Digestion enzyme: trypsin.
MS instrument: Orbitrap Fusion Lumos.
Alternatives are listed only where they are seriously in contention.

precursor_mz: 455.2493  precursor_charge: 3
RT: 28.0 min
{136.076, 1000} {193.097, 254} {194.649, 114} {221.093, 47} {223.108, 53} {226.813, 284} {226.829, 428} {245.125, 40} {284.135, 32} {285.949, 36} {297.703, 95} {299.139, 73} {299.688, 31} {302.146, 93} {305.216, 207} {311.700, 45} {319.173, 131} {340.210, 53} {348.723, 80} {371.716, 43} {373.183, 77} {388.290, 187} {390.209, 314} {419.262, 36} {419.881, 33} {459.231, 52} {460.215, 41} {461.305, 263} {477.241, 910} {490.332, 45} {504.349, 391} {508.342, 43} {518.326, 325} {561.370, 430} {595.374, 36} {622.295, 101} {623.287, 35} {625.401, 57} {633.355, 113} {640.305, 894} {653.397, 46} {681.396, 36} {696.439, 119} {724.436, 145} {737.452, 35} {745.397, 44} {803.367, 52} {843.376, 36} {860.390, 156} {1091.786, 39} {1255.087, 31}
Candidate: AK(tmtpro)GYYSAGSR
Reliability: 99%
Formula: C54[13C]7H95N15[15N]2O18
Precursor mass error: +3.2 ppm
Matched intensity: 67%
Bonds covered: 6 of 9
Protein: Large ribosomal subunit protein bL20 (rplT, Q6MMK3)
Location: 21-30
Peak labels:
mz,ion
136.076,Y immonium
193.097,internal GY-CO
221.093,internal GY
245.125,y2-NH3
302.146,y3-NH3
305.216,whole tag
319.173,y3
373.183,y4-NH3
390.209,y4
459.231,y5-H2O
460.215,y5-NH3
477.241,y5
490.332,internal K(tmtpro)G
504.349,b2
561.370,b3
622.295,y6-H2O
640.305,y6
653.397,internal K(tmtpro)GY
696.439,a4
724.436,b4
803.367,y7
860.390,y8